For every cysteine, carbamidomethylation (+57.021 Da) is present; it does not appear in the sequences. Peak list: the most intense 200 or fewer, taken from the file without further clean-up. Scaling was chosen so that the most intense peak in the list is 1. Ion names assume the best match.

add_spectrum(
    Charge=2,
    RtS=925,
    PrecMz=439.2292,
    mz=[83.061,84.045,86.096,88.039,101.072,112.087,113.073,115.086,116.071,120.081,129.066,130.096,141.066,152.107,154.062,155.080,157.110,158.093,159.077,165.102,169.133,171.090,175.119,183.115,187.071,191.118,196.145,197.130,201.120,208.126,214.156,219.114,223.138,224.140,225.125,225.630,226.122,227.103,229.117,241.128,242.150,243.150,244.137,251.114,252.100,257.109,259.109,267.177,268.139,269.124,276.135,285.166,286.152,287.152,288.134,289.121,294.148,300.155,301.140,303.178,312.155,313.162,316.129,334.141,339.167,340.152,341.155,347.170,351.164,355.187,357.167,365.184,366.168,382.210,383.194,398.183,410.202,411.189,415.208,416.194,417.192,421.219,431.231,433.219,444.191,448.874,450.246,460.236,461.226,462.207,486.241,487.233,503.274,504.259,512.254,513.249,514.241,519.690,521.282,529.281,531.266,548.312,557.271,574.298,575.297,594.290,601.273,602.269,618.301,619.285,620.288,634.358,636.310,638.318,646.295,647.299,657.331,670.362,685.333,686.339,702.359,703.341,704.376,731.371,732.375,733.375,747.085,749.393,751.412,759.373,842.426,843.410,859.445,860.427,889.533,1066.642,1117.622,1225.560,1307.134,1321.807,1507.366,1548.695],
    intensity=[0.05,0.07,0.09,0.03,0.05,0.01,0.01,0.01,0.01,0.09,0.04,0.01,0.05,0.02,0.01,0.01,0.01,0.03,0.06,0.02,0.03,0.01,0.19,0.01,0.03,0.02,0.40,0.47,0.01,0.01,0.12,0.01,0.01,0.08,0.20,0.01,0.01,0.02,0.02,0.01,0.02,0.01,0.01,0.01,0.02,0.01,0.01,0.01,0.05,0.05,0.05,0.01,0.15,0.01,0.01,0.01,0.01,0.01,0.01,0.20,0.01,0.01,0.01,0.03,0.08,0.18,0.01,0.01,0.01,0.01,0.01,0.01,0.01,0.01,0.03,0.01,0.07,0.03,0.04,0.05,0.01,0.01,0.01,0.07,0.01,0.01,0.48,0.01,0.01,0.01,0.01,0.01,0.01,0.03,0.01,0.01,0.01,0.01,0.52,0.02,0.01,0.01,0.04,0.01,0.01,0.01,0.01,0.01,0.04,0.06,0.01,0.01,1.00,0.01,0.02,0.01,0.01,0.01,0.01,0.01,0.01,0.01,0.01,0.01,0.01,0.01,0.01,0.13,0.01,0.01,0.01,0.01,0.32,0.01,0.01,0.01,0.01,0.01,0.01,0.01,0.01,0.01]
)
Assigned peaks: 84.05: imm(Q-NH3), 86.10: imm(L/I), 88.04: imm(D), 101.07: a1+, 112.09: imm(R-NH3), 120.08: imm(F), 157.11: y1-H2O+, 158.09: y1-NH3+, 159.08: internal DA-CO, 175.12: y1+, 187.07: internal DA, 191.12: internal AF-CO, 214.16: a2+, 219.11: internal AF, 224.14: b2-H2O+, 225.13: b2-NH3+, 229.12: internal LD, 242.15: b2+, 276.14: internal FQ, 285.17: y2-H2O+, 286.15: y2-NH3+, 287.15: y2-NH3+ 13C, 300.16: internal LDA, 303.18: y2+, 334.14: internal DAF, 339.17: b3-H2O+, 340.15: b3-NH3+, 341.16: b3-NH3+ 13C, 347.17: internal AFQ, 410.20: b4-H2O+, 411.19: b4-NH3+, 433.22: y3-NH3+, 450.25: y3+, 503.27: y4-H2O+, 504.26: y4-NH3+, 521.28: y4+, 557.27: b5-H2O+, 618.30: y5-H2O+, 619.29: y5-NH3+, 620.29: y5-NH3+ 13C, 636.31: y5+, 685.33: b6-H2O+, 686.34: b6-H2O+ 13C, 703.34: b6+, 732.38: y6-NH3+, 733.38: y6-NH3+ 13C, 749.39: y6+
Candidates:
1. QLDAFQR	confident, 99%
Formula: C38H60N12O12; Precursor error: -1.7 ppm; Intensity explained: 68%; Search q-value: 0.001; Protein's organism: Bos taurus

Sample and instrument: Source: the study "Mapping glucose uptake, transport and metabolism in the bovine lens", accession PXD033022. The analysed material came from Bos taurus. The protein sample was treated with trypsin for digestion. The instrument in this experiment was TripleTOF 5600.